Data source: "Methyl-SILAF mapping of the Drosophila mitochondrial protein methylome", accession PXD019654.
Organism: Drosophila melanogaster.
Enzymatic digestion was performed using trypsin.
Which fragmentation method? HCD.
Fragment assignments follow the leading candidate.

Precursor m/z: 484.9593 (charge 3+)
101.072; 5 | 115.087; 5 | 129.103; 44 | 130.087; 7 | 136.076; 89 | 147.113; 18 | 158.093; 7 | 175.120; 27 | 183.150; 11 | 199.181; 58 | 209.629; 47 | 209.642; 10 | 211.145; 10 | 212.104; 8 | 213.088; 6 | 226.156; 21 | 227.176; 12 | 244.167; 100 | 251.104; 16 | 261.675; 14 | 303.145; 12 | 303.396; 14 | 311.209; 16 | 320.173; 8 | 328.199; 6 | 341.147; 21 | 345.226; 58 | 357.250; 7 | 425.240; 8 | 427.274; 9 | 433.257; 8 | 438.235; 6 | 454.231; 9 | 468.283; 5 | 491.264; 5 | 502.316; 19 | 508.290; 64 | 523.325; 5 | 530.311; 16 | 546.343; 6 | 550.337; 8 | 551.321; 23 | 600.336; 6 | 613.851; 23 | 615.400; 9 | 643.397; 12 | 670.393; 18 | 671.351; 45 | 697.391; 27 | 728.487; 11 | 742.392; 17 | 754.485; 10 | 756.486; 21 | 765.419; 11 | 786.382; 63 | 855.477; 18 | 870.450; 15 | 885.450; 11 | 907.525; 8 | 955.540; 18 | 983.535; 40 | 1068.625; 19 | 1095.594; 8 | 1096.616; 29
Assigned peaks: 147.113 = y1 +K, 244.167 = y2 +P, 357.250 = y3 +L, 600.336 = y5 +DQ, 697.391 = y6 +P, 907.525 = y8 +PI, 613.851 = y10²⁺ +YR, 670.393 = y11²⁺ +L, 227.176 = b2 +IL, 546.343 = b4 +YR, 643.397 = b5 +P, 756.486 = b6 +I, 427.274 = b7²⁺ +P, 1096.616 = b9 +DQ, 129.103 = y1-H2O, 130.087 = y1-NH3, 226.156 = y2-H2O, 468.283 = y4-NH3, 199.181 = a2, 615.400 = a5, 728.487 = a6, 1068.625 = a9, 341.147 = internal PDQ, 433.257 = internal LYR, 454.231 = internal IPDQ, 530.311 = internal LYRP, 101.072 = Q immonium, 136.076 = Y immonium
Candidate: ILYRPIPDQLPK (0.99)
Modifications: none | Calculated monoisotopic mass: 1451.8500 Da | Error: +4.1 ppm | Matched intensity: 48% | Bond coverage: 9 of 11 | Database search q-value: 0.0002
Probably co-isolated: QTKPLVDYYGLR, 3+, precursor 484.94. Ions: 175.120 = y1, 345.226 = y3, 508.290 = y4, 671.351 = y5, 786.382 = y6, 885.450 = y7, 1095.594 = y9